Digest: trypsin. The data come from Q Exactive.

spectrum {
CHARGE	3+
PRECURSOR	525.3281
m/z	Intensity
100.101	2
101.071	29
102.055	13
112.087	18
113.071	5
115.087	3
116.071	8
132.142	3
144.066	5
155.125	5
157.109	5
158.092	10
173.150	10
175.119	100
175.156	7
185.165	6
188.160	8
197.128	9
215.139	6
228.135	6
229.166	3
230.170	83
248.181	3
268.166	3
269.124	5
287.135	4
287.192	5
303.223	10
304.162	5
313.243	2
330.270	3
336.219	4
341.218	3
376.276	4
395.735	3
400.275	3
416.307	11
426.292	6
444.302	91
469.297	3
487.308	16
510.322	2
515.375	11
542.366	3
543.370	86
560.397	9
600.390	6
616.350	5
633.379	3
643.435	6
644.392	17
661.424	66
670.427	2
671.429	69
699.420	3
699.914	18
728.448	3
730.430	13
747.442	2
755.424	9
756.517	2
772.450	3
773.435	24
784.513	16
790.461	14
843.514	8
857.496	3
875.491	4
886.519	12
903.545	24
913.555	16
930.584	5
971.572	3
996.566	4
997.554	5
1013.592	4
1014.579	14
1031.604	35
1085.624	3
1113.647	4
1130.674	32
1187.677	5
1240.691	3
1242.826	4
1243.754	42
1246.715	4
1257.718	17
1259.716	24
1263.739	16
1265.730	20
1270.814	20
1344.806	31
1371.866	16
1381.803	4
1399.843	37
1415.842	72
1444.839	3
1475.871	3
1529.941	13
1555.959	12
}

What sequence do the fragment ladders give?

From precursor m/z 525.3281 and charge 3+, the neutral mass comes to 1572.962 Da.

y ladder as read from the C-terminus, with water plus a proton (19.018) as the base:
y1 175.119: +156.101 = R
y2 304.162: +129.043 = E
y3 661.424: +357.262 = K(+229.16)
y4 790.461: +129.037 = E
y5 903.545: +113.084 = L/I
y6 1031.604: +128.059 = Q
y7 1130.674: +99.070 = V
y8 1243.754: +113.080 = L/I
The gap from the last y ion to the whole peptide (MH+) is 330.22, which corresponds to T with the terminal +229.16

Reading from the N-terminal end, the b series starts at a proton (1.007):
b2 444.302: +443.295 = maybe L/I + T, after taking off the terminal +229.16; order not shown
b3 543.370: +99.068 = V
b4 671.429: +128.059 = Q
b5 784.513: +113.084 = L/I
b6 913.555: +129.042 = E
b7 1270.814: +357.259 = K(+229.16)
b8 1399.843: +129.029 = E
Delta (MH+ - H2O - last b): 156.12 = R

Match: [TMT6plex]-TLVQIEK[TMT6plex]ER, calculated mass 1572.960 Da. Caveat: nothing in these steps tells L from I.

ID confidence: very strong, 99%
Assignments:
175.119  y1 +R
304.162  y2 +E
661.424  y3 +K[TMT6plex]
790.461  y4 +E
395.735  y4++
903.545  y5 +I
1031.604  y6 +Q
1130.674  y7 +V
1243.754  y8 +L
444.302  b2 +[TMT6plex]-TL
543.370  b3 +V
671.429  b4 +Q
784.513  b5 +I
913.555  b6 +E
1270.814  b7 +K[TMT6plex]
1399.843  b8 +E
157.109  y1-H2O
158.092  y1-NH3
287.135  y2-NH3
644.392  y3-NH3
772.450  y4-H2O
773.435  y4-NH3
886.519  y5-NH3
1013.592  y6-H2O
1014.579  y6-NH3
1113.647  y7-NH3
426.292  b2-H2O
303.223  a1
416.307  a2
515.375  a3
643.435  a4
756.517  a5
1242.826  a7
1371.866  a8
228.135  internal VQ
341.218  internal LVQ
469.297  internal EK[TMT6plex]-H2O
487.308  internal EK[TMT6plex]
600.390  internal IEK[TMT6plex]
616.350  internal EK[TMT6plex]E
728.448  internal QIEK[TMT6plex]
101.071  imm(Q)
102.055  imm(E)
112.087  imm(R-NH3)
230.170  tag ion